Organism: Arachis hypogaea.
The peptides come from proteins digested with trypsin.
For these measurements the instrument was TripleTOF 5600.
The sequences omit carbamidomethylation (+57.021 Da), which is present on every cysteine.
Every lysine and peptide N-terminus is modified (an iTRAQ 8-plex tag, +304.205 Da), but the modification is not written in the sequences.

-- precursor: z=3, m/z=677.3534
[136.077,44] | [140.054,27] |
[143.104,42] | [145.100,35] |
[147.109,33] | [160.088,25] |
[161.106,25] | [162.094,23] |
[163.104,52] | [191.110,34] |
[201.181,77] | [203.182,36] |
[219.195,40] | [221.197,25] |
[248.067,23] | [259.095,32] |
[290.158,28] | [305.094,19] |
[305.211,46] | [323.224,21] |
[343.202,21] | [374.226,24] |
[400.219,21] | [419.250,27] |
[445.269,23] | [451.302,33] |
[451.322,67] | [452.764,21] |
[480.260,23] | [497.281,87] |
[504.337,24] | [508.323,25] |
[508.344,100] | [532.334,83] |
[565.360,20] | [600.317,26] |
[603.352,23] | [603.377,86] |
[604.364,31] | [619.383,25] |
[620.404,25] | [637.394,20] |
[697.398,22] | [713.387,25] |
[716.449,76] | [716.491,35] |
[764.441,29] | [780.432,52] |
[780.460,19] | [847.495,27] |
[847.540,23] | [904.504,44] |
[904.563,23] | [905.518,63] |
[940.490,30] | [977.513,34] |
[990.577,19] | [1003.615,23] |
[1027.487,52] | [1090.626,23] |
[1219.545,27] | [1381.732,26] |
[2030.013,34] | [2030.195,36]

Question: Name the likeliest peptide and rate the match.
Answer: NLALMGVSCGSQGK (0.99)

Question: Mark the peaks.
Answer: 305.094 -> int(SCG) | 305.211 -> whole tag | 419.250 -> b1 | 451.322 -> y1 | 504.337 -> a2 | 508.344 -> y2 | 532.334 -> b2 | 603.377 -> b3 | 619.383 -> y3-NH3 | 716.449 -> b4 | 780.460 -> y5 | 847.495 -> b5 | 940.490 -> y6 | 1090.626 -> b8